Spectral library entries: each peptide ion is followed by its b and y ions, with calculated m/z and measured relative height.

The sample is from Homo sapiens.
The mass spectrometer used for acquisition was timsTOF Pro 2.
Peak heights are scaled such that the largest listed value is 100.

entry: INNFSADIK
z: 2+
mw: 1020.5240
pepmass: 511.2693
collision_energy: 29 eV
peaks:
- [342.177, 83, "b3+"]
- [375.224, 93, "y3+"]
- [446.261, 85, "y4+"]
- [489.246, 86, "b4+"]
- [533.293, 100, "y5+"]
- [576.278, 81, "b5+"]
- [680.361, 76, "y6+"]
- [794.404, 80, "y7+"]
- [908.447, 77, "y8+"]

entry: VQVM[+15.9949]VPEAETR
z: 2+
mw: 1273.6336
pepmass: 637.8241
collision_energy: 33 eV
peaks:
- [327.203, 88, "b3+"]
- [474.238, 100, "b4+"]
- [702.342, 87, "y6+"]
- [801.410, 96, "y7+"]
- [948.445, 95, "y8+"]
- [1047.514, 74, "y9+"]

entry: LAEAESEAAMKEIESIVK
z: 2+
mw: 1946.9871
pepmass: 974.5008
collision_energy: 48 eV
peaks:
- [601.283, 59, "b6+"]
- [801.362, 8, "b8+"]
- [817.467, 76, "y7+"]
- [872.400, 100, "b9+"]
- [945.562, 78, "y8+"]
- [1076.602, 70, "y9+"]
- [1218.676, 37, "y11+"]
- [1260.578, 48, "b12+"]
- [1502.704, 45, "b14+"]

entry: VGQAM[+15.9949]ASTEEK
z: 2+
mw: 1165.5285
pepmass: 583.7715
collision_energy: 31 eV
peaks:
- [285.156, 100, "b3+"]
- [356.193, 49, "b4+"]
- [506.246, 48, "y4+"]
- [593.278, 80, "y5+"]
- [664.315, 53, "y6+"]
- [762.345, 46, "b8+"]
- [811.350, 42, "y7+"]
- [882.387, 100, "y8+"]
- [891.388, 29, "b9+"]
- [1010.446, 59, "y9+"]
- [1020.430, 31, "b10+"]
- [1067.467, 40, "y10+"]

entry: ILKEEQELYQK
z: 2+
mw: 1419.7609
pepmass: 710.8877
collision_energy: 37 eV
peaks:
- [438.235, 43, "y3+"]
- [484.313, 69, "b4+"]
- [551.319, 77, "y4+"]
- [613.356, 100, "b5+"]
- [680.361, 43, "y5+"]
- [741.414, 61, "b6+"]
- [808.420, 22, "y6+"]
- [870.457, 53, "b7+"]
- [937.463, 28, "y7+"]
- [983.541, 14, "b8+"]
- [1066.505, 46, "y8+"]
- [1146.604, 36, "b9+"]
- [1194.600, 31, "y9+"]

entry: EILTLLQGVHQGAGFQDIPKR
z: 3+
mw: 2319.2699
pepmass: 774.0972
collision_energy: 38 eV
peaks:
- [513.351, 66, "y4+"]
- [628.378, 70, "y5+"]
- [677.355, 69, "y12++"]
- [726.889, 48, "y13++"]
- [755.400, 79, "y14++"]
- [756.436, 73, "y6+"]
- [819.429, 60, "y15++"]
- [875.971, 44, "y16++"]
- [932.513, 100, "y17++"]
- [960.526, 41, "y8+"]
- [983.037, 69, "y18++"]
- [1039.579, 68, "y19++"]
- [1216.643, 34, "y11+"]
- [1509.792, 44, "y14+"]

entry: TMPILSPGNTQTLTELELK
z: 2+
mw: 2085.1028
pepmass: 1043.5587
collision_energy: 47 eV
peaks:
- [260.197, 23, "y2+"]
- [389.239, 100, "y3+"]
- [443.232, 45, "b4+"]
- [556.316, 62, "b5+"]
- [643.348, 93, "b6+"]
- [732.414, 67, "y6+"]
- [740.401, 33, "b7+"]
- [1346.716, 34, "y12+"]
- [1443.769, 50, "y13+"]
- [1530.801, 47, "y14+"]
- [1643.885, 19, "y15+"]

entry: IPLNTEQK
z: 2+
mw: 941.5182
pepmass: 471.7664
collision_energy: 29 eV
peaks:
- [211.144, 79, "b2+"]
- [275.171, 74, "y2+"]
- [505.262, 47, "y4+"]
- [539.319, 41, "b5+"]
- [619.305, 63, "y5+"]
- [668.361, 71, "b6+"]
- [732.389, 59, "y6+"]
- [829.441, 100, "y7+"]

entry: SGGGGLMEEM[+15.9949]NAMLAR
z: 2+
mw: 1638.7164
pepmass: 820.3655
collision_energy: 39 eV
peaks:
- [429.209, 100, "b6+"]
- [560.250, 75, "b7+"]
- [561.318, 63, "y5+"]
- [951.439, 57, "y8+"]
- [1211.522, 56, "y10+"]

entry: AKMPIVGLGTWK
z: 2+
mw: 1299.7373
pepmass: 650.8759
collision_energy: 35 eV
peaks:
- [331.180, 100, "b3+"]
- [333.192, 27, "y2+"]
- [491.261, 26, "y4+"]
- [541.317, 19, "b5+"]
- [604.345, 15, "y5+"]
- [640.385, 18, "b6+"]
- [661.367, 24, "y6+"]
- [760.435, 16, "y7+"]
- [873.519, 2, "y8+"]
- [968.560, 18, "b10+"]
- [970.572, 92, "y9+"]
- [1101.613, 38, "y10+"]
- [1154.639, 29, "b11+"]
- [1229.708, 13, "y11+"]

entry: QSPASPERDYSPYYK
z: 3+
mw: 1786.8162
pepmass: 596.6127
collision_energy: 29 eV
peaks:
- [484.725, 93, "b9++"]
- [657.324, 41, "y5+"]
- [659.309, 79, "y10++"]
- [702.825, 96, "y11++"]
- [738.344, 67, "y12++"]
- [786.870, 100, "y13++"]
- [830.386, 33, "y14++"]
- [1317.611, 46, "y10+"]

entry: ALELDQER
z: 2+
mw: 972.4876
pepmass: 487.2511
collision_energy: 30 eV
peaks:
- [432.220, 58, "y3+"]
- [547.247, 56, "y4+"]
- [660.331, 99, "y5+"]
- [789.374, 100, "y6+"]
- [902.458, 14, "y7+"]

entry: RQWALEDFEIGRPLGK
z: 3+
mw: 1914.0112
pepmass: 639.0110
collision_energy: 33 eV
peaks:
- [370.742, 76, "y7++"]
- [414.271, 65, "y4+"]
- [542.283, 75, "b4+"]
- [588.278, 93, "b9++"]
- [627.394, 97, "y6+"]
- [655.367, 85, "b5+"]
- [740.478, 65, "y7+"]
- [784.410, 53, "b6+"]
- [856.449, 98, "b14++"]
- [869.520, 100, "y8+"]
- [884.960, 92, "b15++"]
- [899.437, 72, "b7+"]
- [1016.589, 45, "y9+"]
- [1046.505, 78, "b8+"]
- [1131.616, 48, "y10+"]
- [1175.548, 74, "b9+"]

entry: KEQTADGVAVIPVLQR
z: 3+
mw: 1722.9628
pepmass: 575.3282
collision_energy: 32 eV
peaks:
- [386.203, 25, "b3+"]
- [416.262, 40, "y3+"]
- [450.725, 74, "b9++"]
- [515.330, 41, "y4+"]
- [612.383, 34, "y5+"]
- [673.315, 41, "b6+"]
- [725.467, 8, "y6+"]
- [730.337, 38, "b7+"]
- [824.535, 58, "y7+"]
- [829.405, 96, "b8+"]
- [895.572, 27, "y8+"]
- [900.442, 30, "b9+"]
- [999.511, 100, "b10+"]
- [1112.595, 22, "b11+"]